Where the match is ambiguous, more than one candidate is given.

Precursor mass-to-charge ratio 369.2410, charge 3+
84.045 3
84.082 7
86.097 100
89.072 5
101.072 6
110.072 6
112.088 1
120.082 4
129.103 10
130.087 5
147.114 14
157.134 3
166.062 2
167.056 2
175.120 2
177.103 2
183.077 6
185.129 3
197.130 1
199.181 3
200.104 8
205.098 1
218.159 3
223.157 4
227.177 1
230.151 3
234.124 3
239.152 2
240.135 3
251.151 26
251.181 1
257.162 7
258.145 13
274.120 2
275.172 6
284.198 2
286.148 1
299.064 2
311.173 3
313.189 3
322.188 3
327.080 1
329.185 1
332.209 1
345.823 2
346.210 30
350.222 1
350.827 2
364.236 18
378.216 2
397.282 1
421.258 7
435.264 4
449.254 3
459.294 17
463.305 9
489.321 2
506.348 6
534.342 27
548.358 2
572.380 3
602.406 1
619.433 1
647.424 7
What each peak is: y_1 +K (147.11); y_2 +Q (275.17); y_3 +A (346.21); y_4 +I (459.29); y_4(2+) (230.15); y_5 +L (572.38); b_2 +LH (251.15); b_3 +I (364.24); b_4 +V (463.31); b_5 +A (534.34); b_6 +L (647.42); y_1-18 (129.10); y_1-17 (130.09); y_2-18 (257.16); y_2-17 (258.15); y_3-17 (329.19); a_2 (223.16); a_5 (506.35); a_6 (619.43); int(AL-28) (157.13); int(AL) (185.13); int(LI-28) (199.18); int(AQ) (200.10); int(LI) (227.18); int(IVA) (284.20); int(IAQ) (313.19); int(HIV) (350.22); int(IVAL) (397.28); int(HIVA) (421.26); immonium Q-17 (84.05); immonium K-17 (84.08); immonium L/I (86.10); immonium Q (101.07); immonium H (110.07)
Shortlist: {"LHIVALIAQK": 0.99}
Modified residues: none
Monoisotopic mass: 1104.7019 Da
Precursor mass error: -0.7 ppm
Explained intensity: 84%
Bond coverage: 8 of 9
Organism: Homo sapiens
Precursor neutral mass: 1104.701 Da
Order taken from the database: L1-H2

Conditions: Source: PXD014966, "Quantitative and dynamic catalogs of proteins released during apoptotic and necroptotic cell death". Species sampled: Homo sapiens. The sample: time: 7 h; method: label-free. Digestion: trypsin. Fragmented by HCD.